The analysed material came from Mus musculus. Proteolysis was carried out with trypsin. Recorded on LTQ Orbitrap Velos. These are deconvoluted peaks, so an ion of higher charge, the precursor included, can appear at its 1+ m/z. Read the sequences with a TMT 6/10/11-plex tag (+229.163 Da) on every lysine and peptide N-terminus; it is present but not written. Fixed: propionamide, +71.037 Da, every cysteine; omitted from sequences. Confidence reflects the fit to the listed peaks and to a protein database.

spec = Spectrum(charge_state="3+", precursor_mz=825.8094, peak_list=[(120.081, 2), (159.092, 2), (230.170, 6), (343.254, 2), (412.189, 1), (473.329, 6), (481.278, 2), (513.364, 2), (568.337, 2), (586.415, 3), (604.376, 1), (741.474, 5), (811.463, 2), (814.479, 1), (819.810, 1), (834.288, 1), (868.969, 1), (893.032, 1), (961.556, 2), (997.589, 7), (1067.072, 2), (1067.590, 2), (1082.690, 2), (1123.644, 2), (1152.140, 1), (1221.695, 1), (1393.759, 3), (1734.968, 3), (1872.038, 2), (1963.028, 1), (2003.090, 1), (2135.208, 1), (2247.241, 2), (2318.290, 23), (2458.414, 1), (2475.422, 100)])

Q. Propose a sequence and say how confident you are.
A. LGILDLLDEECKMPK
Certainty: 99%

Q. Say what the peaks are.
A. 230.17 (cleaved tag); 343.25 (b1); 473.33 (y2); 513.36 (b3); 568.34 (y5^2+); 604.38 (y3); 741.47 (b5); 819.81 (p-18^3+); 1067.07 (y14^2+); 1393.76 (y7); 1734.97 (y10); 1872.04 (b12); 1963.03 (y12); 2003.09 (b13); 2475.42 (p)

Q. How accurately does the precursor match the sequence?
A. Theoretical m/z = 825.8105, thus error = -1.3 ppm.

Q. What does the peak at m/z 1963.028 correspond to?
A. m/z 1963.028 = y12; the last 12 residues (LDLLDEECKMPK), charge 1+.

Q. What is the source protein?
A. Unconventional myosin-Va (Myo5a, Q99104), residues 503 to 517.

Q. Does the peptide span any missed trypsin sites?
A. Count: 1. Location: after K12.